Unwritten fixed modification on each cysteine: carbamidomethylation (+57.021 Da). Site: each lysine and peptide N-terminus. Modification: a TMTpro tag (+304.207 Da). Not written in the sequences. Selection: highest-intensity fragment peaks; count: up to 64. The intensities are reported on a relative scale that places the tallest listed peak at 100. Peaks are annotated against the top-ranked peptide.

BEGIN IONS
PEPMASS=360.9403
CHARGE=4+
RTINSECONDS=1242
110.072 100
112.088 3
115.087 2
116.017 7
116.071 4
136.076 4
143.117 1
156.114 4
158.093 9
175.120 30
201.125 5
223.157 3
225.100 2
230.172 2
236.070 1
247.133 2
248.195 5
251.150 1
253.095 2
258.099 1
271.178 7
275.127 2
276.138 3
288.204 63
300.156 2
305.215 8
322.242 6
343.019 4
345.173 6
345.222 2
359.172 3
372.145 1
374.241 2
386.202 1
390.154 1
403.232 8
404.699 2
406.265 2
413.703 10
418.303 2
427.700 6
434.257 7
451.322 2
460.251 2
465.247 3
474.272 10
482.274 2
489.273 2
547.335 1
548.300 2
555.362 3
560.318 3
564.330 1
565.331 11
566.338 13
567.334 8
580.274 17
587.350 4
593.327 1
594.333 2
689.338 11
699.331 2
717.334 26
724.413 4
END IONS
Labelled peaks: {"175.120": "y1 +R", "288.204": "y2 +L", "403.232": "y3 +D", "474.272": "y4 +A", "587.350": "y5 +I", "724.413": "y6 +H", "465.247": "b1 +C", "580.274": "b2 +D", "717.334": "b3 +H", "359.172": "b3^2", "427.700": "b4^2 +H", "158.093": "y1-17", "271.178": "y2-17", "386.202": "y3-17", "689.338": "a3", "223.157": "int. HI-28", "225.100": "int. DH-28", "247.133": "int. HH-28", "251.150": "int. HI", "253.095": "int. DH", "275.127": "int. HH", "300.156": "int. IAD", "390.154": "int. DHH", "110.072": "imm H", "112.088": "imm R-17", "305.215": "whole tag"}
First choice: CDHHIADLR
How sure: 99%
Molecular formula: C54[13C]7H98N18[15N]2O18S; Calculated mass: 1439.7264 Da; Precursor mass error: +3.9 ppm; Bonds covered: 8 of 8; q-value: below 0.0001; Organism: Mus musculus; Precursor neutral mass: 1439.732 Da

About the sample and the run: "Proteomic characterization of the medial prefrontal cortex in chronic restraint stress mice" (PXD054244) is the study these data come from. Sample species: Mus musculus. Sample conditions: material: medial prefrontal cortex. Digestion enzyme: trypsin. The experiment used Orbitrap Fusion Lumos as its mass spectrometer.